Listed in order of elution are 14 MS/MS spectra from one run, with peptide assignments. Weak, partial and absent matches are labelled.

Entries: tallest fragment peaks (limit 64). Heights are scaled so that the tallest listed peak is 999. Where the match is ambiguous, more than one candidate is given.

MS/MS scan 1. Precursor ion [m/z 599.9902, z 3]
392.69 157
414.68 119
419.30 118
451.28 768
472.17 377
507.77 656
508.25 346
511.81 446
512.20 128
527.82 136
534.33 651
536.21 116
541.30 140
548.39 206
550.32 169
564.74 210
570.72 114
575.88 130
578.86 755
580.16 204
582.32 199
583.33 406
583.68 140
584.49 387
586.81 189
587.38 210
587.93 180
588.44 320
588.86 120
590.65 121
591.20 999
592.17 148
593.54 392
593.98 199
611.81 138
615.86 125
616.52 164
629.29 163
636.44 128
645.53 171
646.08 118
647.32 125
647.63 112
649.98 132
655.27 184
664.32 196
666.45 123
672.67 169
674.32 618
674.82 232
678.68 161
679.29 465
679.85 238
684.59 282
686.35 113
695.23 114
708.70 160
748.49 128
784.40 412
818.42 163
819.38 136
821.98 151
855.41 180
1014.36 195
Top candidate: [TMTpro]-HVWTDAWM[Oxidation]K[TMTpro], 90%; or [TMTpro]-HVWTDAW[Oxidation]MK[TMTpro], 5%
Modified residues: a TMTpro tag on the N-terminus, oxidation on M8 and a TMTpro tag on K9
Elemental formula: C71[13C]14H126N16[15N]4O20S
Mass error: -2.3 ppm
Bond coverage: 7 of 8
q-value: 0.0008
Specificity: one end was not made by the enzyme
Peak annotations (top candidate): 451.28 (y1) | 507.77 (b6++) | 674.32 (b8++) | 679.29 (y8++) | 784.40 (y3) | 472.17 (b5++) | 855.41 (y4) | 629.29 (y7++) | 541.30 (b2) | 414.68 (b4++) | 536.21 (y6++)

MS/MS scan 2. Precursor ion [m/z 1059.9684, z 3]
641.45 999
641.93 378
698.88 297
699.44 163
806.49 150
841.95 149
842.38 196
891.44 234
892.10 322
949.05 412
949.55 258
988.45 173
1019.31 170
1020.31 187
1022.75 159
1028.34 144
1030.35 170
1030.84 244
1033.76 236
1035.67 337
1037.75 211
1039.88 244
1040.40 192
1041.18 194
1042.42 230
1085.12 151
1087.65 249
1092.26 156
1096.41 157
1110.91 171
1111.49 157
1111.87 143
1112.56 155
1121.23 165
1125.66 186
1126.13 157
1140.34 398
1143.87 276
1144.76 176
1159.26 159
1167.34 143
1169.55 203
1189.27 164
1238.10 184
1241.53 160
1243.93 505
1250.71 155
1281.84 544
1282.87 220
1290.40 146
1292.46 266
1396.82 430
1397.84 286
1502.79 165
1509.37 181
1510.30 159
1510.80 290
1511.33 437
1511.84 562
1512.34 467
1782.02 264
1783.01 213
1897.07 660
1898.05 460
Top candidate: unknown

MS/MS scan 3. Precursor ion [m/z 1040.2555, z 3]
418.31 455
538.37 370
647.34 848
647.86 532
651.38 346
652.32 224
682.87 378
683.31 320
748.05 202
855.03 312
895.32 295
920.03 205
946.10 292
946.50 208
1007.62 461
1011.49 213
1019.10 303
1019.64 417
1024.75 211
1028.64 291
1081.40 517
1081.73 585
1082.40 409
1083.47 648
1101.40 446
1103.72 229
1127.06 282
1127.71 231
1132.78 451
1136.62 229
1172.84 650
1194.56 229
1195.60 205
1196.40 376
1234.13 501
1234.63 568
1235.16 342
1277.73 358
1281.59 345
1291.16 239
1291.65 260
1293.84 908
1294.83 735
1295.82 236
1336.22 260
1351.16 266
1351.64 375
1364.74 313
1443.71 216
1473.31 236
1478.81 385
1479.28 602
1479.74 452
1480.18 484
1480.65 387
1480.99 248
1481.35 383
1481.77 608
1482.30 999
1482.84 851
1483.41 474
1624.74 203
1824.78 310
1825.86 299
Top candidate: [TMTpro]-IFSNEADLSGASQ[Deamidated]EAPLK[TMTpro]LSK[TMTpro], 55%; or [TMTpro]-IFSN[Deamidated]EADLSGASQEAPLK[TMTpro]LSK[TMTpro], 10%; or [TMTpro]-IFSNEADLSGASQEAPLK[TMTpro]LSK[TMTpro] picked at isotope +1, 10%
Peak annotations (top candidate): 1293.84 (y6) | 1294.83 (y6 isotope) | 1083.47 (y4) | 1081.40 (b7) | 1234.13 (y18++) | 418.31 (b1) | 1019.64 (y14++) | 1351.64 (y20++) | 538.37 (y2) | 1277.73 (y19++) | 651.38 (y3) | 1281.59 (b9) | 1364.74 (y7) | 895.32 (b5) | 1291.65 (b19++) | 1103.72 (y16-H2O++) | 1194.56 (b8) | 920.03 (y12++) | 1195.60 (b8 isotope)

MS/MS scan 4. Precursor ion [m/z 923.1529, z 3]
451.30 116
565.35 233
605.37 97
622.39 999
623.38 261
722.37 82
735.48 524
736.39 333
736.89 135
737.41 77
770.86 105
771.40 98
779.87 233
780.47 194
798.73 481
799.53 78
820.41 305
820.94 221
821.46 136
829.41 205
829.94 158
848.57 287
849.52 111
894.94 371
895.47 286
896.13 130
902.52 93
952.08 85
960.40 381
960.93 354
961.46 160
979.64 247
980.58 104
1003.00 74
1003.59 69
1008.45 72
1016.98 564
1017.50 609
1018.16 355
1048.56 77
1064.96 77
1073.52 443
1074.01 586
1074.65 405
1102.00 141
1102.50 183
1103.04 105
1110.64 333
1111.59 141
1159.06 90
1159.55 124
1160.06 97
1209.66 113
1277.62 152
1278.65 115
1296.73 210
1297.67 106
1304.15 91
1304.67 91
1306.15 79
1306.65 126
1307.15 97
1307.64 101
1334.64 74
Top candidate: [TMTpro]-QTWTVQNN[Deamidated]GHSVMMLLGNK[TMTpro], 85%; or [TMTpro]-QTWTVQN[Deamidated]NGHSVMMLLGNK[TMTpro], 10%
Modified residues: a TMTpro tag on the N-terminus, deamidation on N8 and a TMTpro tag on K19
Elemental formula: C108[13C]14H197N29[15N]4O35S2
Mass error: -2.7 ppm
Bond coverage: 12 of 18
Peak annotations (top candidate): 622.39 (y3) | 1017.50 (b15++) | 1074.01 (b16++) | 735.48 (y4) | 960.40 (b14++) | 894.94 (b13++) | 1110.64 (y7) | 820.41 (b12-H2O++) | 848.57 (y5) | 623.38 (y3 isotope) | 979.64 (y6) | 565.35 (y2) | 779.87 (b11++) | 1296.73 (y9) | 829.41 (b12++) | 1277.62 (b8) | 1111.59 (y7 isotope) | 1102.00 (b17++) | 451.30 (y1) | 1278.65 (b8 isotope) | 1209.66 (y8) | 849.52 (y5 isotope) | 1297.67 (y9 isotope) | 770.86 (b11-H2O++) | 980.58 (y6 isotope) | 605.37 (y3-NH3 or y8++) | 902.52 (b5-H2O) | 1159.06 (b18++ or y18-H2O++) | 1048.56 (b6) | 1334.64 (b9)

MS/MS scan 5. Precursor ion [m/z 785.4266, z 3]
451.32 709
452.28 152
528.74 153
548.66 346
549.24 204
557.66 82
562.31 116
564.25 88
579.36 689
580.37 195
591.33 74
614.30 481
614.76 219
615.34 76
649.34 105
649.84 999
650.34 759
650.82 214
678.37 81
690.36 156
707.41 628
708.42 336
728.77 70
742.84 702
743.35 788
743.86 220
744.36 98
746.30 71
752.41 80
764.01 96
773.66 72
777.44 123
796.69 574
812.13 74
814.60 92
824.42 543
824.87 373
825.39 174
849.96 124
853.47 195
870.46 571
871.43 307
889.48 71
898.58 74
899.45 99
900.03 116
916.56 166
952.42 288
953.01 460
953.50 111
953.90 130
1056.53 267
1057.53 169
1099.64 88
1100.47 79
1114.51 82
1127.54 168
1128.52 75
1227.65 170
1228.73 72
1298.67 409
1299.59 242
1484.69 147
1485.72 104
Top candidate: [TMTpro]-ASQSVSSYLAWYQQK[TMTpro], 99%
Modified residues: a TMTpro tag on the N-terminus and a TMTpro tag on K15
Elemental formula: C95[13C]14H166N22[15N]4O31
Mass error: +0.7 ppm
Bond coverage: 11 of 14
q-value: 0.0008
Peak annotations: 649.84 (b10++) | 743.35 (b11++) | 451.32 (y1) | 579.36 (y2) | 707.41 (y3) | 870.46 (y4) | 824.42 (b12++) | 614.30 (b9++) | 1298.67 (b10) | 708.42 (y3 isotope) | 871.43 (y4 isotope) | 952.42 (b14++) | 1056.53 (y5) | 1299.59 (b10 isotope) | 853.47 (y4-NH3) | 580.37 (y2 isotope) | 1227.65 (b9) | 1057.53 (y5 isotope) | 1127.54 (y6) | 690.36 (y3-NH3) | 528.74 (y5++) | 452.28 (y1 isotope) | 1484.69 (b11) | 777.44 (b5) | 562.31 (y2-NH3) | 1485.72 (b11 isotope) | 564.25 (y6++) | 1114.51 (b8) | 557.66 (b8++) | 678.37 (b4) | 1128.52 (y6 isotope) | 591.33 (b3) | 1228.73 (b9 isotope) | 746.30 (y9++)

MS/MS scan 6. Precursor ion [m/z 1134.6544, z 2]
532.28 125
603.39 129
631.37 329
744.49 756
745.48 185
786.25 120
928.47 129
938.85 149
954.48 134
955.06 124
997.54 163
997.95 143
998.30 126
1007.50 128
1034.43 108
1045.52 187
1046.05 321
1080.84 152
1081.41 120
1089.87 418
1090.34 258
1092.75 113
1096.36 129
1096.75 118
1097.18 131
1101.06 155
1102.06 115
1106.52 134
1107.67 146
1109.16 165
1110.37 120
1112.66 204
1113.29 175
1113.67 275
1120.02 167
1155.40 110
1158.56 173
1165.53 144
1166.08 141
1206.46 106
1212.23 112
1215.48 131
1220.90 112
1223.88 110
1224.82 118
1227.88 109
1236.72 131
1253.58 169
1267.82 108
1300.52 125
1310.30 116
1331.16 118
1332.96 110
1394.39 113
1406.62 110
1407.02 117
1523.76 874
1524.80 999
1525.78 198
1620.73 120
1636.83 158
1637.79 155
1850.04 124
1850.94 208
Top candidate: [TMTpro]-INVLPLGSGAIAGNPLSVDR picked at isotope +1, 80%
Peak annotations: 1524.80 (y16 isotope) | 1523.76 (y16) | 744.49 (b4) | 631.37 (b3) | 1112.66 (y11) | 745.48 (b4 isotope) | 1636.83 (y17) | 1637.79 (y17 isotope) | 954.48 (b6) | 603.39 (a3) | 928.47 (y9) | 532.28 (b2) | 1850.04 (y19)

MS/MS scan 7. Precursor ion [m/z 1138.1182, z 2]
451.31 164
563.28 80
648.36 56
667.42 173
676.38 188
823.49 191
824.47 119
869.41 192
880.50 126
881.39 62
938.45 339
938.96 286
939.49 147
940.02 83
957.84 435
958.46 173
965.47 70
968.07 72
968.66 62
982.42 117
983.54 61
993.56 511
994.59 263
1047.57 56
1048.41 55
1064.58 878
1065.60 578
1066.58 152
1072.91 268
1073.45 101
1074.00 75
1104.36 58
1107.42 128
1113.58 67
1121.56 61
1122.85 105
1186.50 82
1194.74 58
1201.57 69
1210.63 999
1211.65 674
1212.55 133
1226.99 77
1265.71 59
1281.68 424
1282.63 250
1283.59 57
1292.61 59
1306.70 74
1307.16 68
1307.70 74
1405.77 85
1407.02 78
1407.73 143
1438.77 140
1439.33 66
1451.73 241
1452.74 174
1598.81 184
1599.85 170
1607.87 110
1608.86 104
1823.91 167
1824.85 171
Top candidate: [TMTpro]-GNSIFGLAPMLSDTDK[TMTpro] picked at isotope +1, 99%
Modified residues: a TMTpro tag on the N-terminus and a TMTpro tag on K16
Elemental formula: C88[13C]14H166N20[15N]4O31S
Bond coverage: 11 of 15
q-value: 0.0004
Protein match: Alkaline phosphatase (ALPL, A0A1D5R5B1)
Peak annotations: 1210.63 (y8) | 1064.58 (b8) | 1211.65 (y8 isotope) | 1065.60 (b8 isotope) | 993.56 (b7) | 1281.68 (y9) | 994.59 (b7 isotope) | 1282.63 (y9 isotope) | 1451.73 (y11) | 869.41 (y5) | 823.49 (b5) | 676.38 (b4) | 1598.81 (y12) | 1452.74 (y11 isotope) | 667.42 (y3) | 1824.85 (b15 isotope) | 1599.85 (y12 isotope) | 1823.91 (b15) | 451.31 (y1) | 880.50 (b6) | 824.47 (b5 isotope) | 982.42 (y6) | 1607.87 (b13) | 1608.86 (b13 isotope) | 1405.77 (b11) | 563.28 (b3) | 1113.58 (y7) | 881.39 (b6 isotope) | 983.54 (y6 isotope) | 1292.61 (b10) | 1047.57 (b8-NH3) | 648.36 (a4)

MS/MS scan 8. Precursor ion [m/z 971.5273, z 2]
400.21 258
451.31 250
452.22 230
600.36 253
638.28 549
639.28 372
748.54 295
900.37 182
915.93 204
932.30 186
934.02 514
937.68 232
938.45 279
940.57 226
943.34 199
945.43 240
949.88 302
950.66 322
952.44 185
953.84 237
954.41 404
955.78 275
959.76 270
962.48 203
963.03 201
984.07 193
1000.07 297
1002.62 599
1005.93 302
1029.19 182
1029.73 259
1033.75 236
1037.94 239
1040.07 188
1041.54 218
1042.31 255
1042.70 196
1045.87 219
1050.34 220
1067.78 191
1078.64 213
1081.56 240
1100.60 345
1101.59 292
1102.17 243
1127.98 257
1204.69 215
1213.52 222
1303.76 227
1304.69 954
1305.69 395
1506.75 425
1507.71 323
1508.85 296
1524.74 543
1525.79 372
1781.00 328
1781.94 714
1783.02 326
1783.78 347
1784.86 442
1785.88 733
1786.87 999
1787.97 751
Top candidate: [TMTpro]-MSDVYSILQSIPQR picked at isotope +1, 85%
Modified residues: a TMTpro tag on the N-terminus
Elemental formula: C79[13C]7H142N20[15N]2O26S
Bond coverage: 8 of 13
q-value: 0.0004
Peak annotations: 638.28 (b3) | 954.41 (y8) | 1100.60 (b7) | 1101.59 (b7 isotope) | 400.21 (y3) | 600.36 (y5) | 1303.76 (y11) | 1213.52 (b8) | 1041.54 (y9) | 1204.69 (y10) | 900.37 (b5)

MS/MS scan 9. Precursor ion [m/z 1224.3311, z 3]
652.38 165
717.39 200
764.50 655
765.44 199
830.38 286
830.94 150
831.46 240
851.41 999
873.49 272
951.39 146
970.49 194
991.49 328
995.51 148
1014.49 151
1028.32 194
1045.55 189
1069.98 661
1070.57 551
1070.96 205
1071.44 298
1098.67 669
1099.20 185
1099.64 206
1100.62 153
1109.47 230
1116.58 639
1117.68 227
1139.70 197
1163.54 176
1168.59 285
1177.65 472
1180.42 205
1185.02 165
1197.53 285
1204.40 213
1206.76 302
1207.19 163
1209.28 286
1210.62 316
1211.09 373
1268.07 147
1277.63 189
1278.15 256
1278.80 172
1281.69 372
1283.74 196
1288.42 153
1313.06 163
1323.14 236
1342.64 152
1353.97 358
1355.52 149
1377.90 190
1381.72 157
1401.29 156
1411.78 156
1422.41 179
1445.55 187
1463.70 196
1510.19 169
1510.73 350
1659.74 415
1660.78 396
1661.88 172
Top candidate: [TMTpro]-VTVLGVATAPQQVLSN[Deamidated]GAPVSNFTYSPDTK[TMTpro], 50%; or [TMTpro]-VTVLGVATAPQQVLSNGAPVSN[Deamidated]FTYSPDTK[TMTpro], 15%; or [TMTpro]-VTVLGVATAPQQVLSNGAPVSNFTYSPDTK[TMTpro] picked at isotope +1, 10%; or [TMTpro]-VTVLGVATAPQ[Deamidated]QVLSNGAPVSNFTYSPDTK[TMTpro], 5%
Peak annotations (top candidate): 851.41 (y5) | 764.50 (y4) | 1116.58 (b9) | 1659.74 (y12) | 1660.78 (y12 isotope) | 830.38 (y12++) | 873.49 (b6) | 1278.15 (y21++) | 1117.68 (b9 isotope) | 717.39 (b4) | 765.44 (y4 isotope) | 1463.70 (y10) | 1045.55 (b8) | 1014.49 (y6) | 995.51 (y16++)

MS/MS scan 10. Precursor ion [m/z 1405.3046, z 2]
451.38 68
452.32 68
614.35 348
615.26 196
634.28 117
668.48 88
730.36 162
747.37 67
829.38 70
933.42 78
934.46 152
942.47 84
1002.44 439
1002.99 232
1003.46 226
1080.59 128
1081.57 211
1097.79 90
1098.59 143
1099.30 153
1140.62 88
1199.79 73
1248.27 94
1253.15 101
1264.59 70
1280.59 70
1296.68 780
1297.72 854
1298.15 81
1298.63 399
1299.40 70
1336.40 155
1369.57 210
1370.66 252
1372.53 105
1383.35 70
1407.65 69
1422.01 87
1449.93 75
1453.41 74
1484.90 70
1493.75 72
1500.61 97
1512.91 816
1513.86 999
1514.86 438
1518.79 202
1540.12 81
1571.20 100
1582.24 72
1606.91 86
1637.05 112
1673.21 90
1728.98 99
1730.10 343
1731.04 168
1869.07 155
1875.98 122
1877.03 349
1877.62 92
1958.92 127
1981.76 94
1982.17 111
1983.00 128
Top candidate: [TMTpro]-EISLWFK[TMTpro]PEELVDYK[TMTpro] picked at isotope +1, 99%
Modified residues: a TMTpro tag on the N-terminus, a TMTpro tag on K7 and a TMTpro tag on K15
Elemental formula: C115[13C]21H209N21[15N]6O35
Bond coverage: 9 of 14
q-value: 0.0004
Peak annotations: 1512.91 (b7) | 1296.68 (y8) | 614.35 (y2) | 934.46 (b10++) | 1080.59 (b6) | 1875.98 (y10) | 634.28 (b3) | 1728.98 (y9) | 933.42 (b5) | 1199.79 (y7) | 1484.90 (a7) | 451.38 (y1) | 747.37 (b4)

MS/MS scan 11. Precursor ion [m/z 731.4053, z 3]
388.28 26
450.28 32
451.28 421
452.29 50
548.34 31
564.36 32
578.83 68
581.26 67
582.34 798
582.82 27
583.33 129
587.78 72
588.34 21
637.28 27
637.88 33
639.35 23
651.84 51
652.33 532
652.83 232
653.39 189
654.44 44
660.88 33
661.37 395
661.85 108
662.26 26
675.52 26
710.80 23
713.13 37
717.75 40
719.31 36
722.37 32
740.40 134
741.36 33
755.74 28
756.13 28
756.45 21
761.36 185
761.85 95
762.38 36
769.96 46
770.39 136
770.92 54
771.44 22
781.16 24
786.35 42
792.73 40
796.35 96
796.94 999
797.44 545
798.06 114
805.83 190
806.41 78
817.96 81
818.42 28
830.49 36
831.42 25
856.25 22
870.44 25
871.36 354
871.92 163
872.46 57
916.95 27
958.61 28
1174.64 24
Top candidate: [TMTpro]-LVVDVQDTFMSAMK[TMTpro], 99%
Modified residues: a TMTpro tag on the N-terminus and a TMTpro tag on K14
Elemental formula: C85[13C]14H164N18[15N]4O28S2
Mass error: +2.9 ppm
Bond coverage: 8 of 13
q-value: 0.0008
Specificity: one end was not made by the enzyme
Peak annotations: 796.94 (b12-H2O++) | 582.34 (y2) | 652.33 (b9-H2O++) | 451.28 (y1) | 661.37 (b9++) | 871.36 (y5) | 805.83 (b12++) | 653.39 (y3) | 761.36 (b11-H2O++) | 871.92 (b13++) | 770.39 (b11++) | 740.40 (y4) | 587.78 (b8++) | 452.29 (y1 isotope) | 654.44 (y3 isotope) | 830.49 (b5) | 741.36 (y4 isotope) | 564.36 (y2-H2O) | 958.61 (b6) | 831.42 (b5 isotope) | 1174.64 (b8)

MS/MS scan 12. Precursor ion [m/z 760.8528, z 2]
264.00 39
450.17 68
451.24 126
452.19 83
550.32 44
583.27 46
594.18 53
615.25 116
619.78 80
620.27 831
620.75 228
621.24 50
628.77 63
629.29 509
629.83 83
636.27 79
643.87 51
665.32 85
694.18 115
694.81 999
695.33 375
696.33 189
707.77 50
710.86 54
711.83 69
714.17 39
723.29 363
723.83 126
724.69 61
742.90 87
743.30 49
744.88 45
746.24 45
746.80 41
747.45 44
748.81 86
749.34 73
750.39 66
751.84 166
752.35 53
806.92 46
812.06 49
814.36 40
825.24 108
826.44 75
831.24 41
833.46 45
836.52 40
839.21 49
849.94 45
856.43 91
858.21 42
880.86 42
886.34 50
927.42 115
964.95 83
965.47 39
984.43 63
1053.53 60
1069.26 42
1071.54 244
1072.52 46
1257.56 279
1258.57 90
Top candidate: [TMTpro]-FMLC[Carbamidomethyl]AGSWMGG, 99%
Modified residues: a TMTpro tag on the N-terminus and carbamidomethylation on C4
Elemental formula: C61[13C]7H102N14[15N]2O17S3
Mass error: -2.4 ppm
Bond coverage: 8 of 10
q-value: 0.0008
Specificity: one end was not made by the enzyme
Peak annotations: 1257.56 (b8) | 1071.54 (b7) | 696.33 (b3) | 751.84 (parent-H2O++) | 927.42 (b5) | 825.24 (y8) | 856.43 (b4) | 1258.57 (b8 isotope) | 665.32 (y7) | 452.19 (b1) | 826.44 (y8 isotope) | 450.17 (y4) | 984.43 (b6) | 1053.53 (b7-H2O) | 594.18 (y6) | 1072.52 (b7 isotope) | 583.27 (b2) | 264.00 (y3)

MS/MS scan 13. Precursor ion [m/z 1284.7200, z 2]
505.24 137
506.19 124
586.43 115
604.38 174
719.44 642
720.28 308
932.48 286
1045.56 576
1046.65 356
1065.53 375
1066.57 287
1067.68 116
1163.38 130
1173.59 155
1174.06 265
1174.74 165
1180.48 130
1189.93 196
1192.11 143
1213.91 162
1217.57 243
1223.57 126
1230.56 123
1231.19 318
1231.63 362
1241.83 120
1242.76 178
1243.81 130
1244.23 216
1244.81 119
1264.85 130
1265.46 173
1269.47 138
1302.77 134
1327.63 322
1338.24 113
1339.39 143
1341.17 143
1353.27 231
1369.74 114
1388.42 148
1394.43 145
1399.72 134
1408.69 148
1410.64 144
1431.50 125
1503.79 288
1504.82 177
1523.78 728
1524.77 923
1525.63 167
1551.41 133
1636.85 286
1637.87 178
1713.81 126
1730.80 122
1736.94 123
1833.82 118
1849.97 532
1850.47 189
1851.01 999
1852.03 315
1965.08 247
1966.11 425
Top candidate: [TMTpro]-ISVN[Deamidated]NVLPVFDNLMQQK[TMTpro], 95%
Modified residues: a TMTpro tag on the N-terminus, deamidation on N4 and a TMTpro tag on K17
Elemental formula: C103[13C]14H192N24[15N]4O33S
Mass error: -0.9 ppm
Bond coverage: 9 of 16
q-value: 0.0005
Peak annotations: 1523.78 (y10) | 719.44 (b4) | 1045.56 (b7) | 1849.97 (y13) | 1065.53 (y6) | 1046.65 (b7 isotope) | 1327.63 (y8) | 720.28 (b4 isotope) | 1503.79 (b11) | 1066.57 (y6 isotope) | 1636.85 (y11) | 932.48 (b6) | 1965.08 (y14) | 1637.87 (y11 isotope) | 1504.82 (b11 isotope) | 604.38 (b3) | 1408.69 (y9-H2O) | 505.24 (b2) | 1180.48 (y7) | 1713.81 (b13-NH3) | 1730.80 (b13) | 1241.83 (b9) | 586.43 (b3-H2O)

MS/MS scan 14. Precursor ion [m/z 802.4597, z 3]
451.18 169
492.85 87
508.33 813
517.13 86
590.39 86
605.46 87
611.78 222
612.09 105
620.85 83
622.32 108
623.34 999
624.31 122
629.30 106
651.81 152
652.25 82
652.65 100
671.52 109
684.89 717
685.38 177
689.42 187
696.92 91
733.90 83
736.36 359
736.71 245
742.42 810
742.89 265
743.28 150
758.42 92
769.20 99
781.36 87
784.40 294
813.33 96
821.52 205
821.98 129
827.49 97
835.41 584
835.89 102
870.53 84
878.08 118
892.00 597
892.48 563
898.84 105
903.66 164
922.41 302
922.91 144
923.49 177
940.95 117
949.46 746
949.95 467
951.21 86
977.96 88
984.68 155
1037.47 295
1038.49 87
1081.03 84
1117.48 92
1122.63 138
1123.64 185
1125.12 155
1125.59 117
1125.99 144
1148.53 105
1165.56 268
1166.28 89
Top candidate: [TMTpro]-VVSVLTVTHQDWLN[Deamidated]GK[TMTpro], 99%
Modified residues: a TMTpro tag on the N-terminus, deamidation on N14 and a TMTpro tag on K16
Elemental formula: C97[13C]14H179N23[15N]4O31
Mass error: -1.6 ppm
Bond coverage: 11 of 15
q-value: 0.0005
Peak annotations: 623.34 (y3) | 508.33 (y2) | 742.42 (b11++) | 949.46 (b14++) | 684.89 (b10++) | 892.00 (b13++) | 835.41 (b12++) | 736.36 (y4) | 922.41 (y5) | 1037.47 (y6) | 1165.56 (y7) | 689.42 (b4) | 451.18 (y1) | 903.66 (b6) | 984.68 (b7-H2O) | 651.81 (y8++) | 624.31 (y3 isotope) | 1148.53 (y7-NH3) | 977.96 (b15++) | 1038.49 (y6 isotope) | 590.39 (b3) | 620.85 (b9++)

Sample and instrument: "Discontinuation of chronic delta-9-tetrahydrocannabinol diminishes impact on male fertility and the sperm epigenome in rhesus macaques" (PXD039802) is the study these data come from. The analysed material came from Macaca mulatta. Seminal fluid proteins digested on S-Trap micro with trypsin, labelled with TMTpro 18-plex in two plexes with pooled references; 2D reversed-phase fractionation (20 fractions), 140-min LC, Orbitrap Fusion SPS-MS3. Sample conditions: run type: fraction series; material: seminal fluid; mixed conditions: pre-THC, moderate THC, heavy THC and post-discontinuation samples plus pooled reference. Protease used: trypsin. Instrument: Orbitrap Fusion. The fragment scans are low resolution (about ±0.5 m/z).